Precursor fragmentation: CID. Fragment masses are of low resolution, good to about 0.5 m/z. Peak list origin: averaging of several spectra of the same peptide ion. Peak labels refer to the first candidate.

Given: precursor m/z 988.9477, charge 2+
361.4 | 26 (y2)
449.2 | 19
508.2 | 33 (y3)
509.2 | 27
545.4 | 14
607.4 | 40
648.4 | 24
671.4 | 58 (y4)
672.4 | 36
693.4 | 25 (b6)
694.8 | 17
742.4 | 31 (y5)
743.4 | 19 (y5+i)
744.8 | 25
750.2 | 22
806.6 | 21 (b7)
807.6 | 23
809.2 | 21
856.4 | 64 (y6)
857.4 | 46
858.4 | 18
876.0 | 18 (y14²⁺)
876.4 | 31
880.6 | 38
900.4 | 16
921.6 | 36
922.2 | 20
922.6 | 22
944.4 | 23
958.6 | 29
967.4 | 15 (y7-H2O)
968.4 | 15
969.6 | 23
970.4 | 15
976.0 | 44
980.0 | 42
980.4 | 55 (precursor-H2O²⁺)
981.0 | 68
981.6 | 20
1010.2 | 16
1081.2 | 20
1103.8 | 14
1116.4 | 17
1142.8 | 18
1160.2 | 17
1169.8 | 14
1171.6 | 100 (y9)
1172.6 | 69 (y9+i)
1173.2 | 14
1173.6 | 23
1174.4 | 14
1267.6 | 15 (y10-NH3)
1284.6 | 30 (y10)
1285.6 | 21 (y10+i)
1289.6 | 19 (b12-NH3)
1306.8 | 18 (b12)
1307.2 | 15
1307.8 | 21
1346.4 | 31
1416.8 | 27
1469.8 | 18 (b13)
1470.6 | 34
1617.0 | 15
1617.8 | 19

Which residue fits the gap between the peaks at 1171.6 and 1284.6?
They sit 113.0 apart, and that matches leucine or isoleucine (L/I) (residue mass 113.1).

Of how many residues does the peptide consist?
The peptide is 16 residues long.

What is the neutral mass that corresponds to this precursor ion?
First m/z − 1.00728, then × 2: 1975.881 Da.

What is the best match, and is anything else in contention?
  ILYGDMLGEENAYM[+15.9949]WR (confidence 99%)

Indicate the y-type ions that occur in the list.
y2, y3, y4, y5, y6, y9, y10 and y14.

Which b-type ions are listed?
b6, b7, b12 and b13.

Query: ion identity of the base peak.
You are looking at y9 at m/z 1171.6, which corresponds to the last 9 residues (GEENAYMWR), charge 1+.

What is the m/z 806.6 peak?
m/z 806.6 corresponds to b7, i.e. the first 7 residues (ILYGDML), charge 1+.